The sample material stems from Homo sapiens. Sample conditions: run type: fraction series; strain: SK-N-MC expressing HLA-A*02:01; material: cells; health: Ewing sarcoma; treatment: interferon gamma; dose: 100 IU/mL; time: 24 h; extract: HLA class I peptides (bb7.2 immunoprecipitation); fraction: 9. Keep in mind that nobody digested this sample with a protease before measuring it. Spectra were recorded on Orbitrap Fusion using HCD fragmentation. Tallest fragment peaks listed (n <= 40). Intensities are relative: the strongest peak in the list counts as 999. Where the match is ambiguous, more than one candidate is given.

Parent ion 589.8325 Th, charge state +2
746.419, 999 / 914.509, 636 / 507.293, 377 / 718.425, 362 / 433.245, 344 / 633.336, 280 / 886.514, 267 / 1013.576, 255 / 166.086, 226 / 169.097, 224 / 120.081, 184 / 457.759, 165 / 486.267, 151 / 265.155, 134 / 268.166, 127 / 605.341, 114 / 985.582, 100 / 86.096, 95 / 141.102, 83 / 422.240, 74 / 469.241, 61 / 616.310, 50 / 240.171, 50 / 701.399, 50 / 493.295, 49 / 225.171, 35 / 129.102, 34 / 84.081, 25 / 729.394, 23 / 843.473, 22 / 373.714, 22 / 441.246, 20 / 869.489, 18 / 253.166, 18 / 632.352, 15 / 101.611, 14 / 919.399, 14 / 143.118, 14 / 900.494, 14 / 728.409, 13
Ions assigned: y1 +F 166.086; y2 +V 265.155; y4 +PA 433.245; b4 486.267; b5 +F 633.336; b6 +I 746.419; b6++ 373.714; b7 +P 843.473; b7++ 422.240; b8 +A 914.509; b8++ 457.759; b9 +V 1013.576; b9++ 507.293; b2-NH3 253.166; b4-NH3 469.241; b5-NH3 616.310; b6-H2O 728.409; b6-NH3 729.394; a5 605.341; a6 718.425; a8 886.514; a9 985.582; int. PA-CO 141.102; int. PA 169.097; int. PAV 268.166; immonium L/I 86.096; immonium F 120.081
Peptide: RLSEFIPAVF
Probability correct: 0.99
Also possible: none in contention
Calculated monoisotopic mass: 1177.6495 Da; Mass error: +0.8 ppm; Intensity explained: 94%; Bonds covered: 6 of 9; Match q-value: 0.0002; Order taken from the database: R1-E4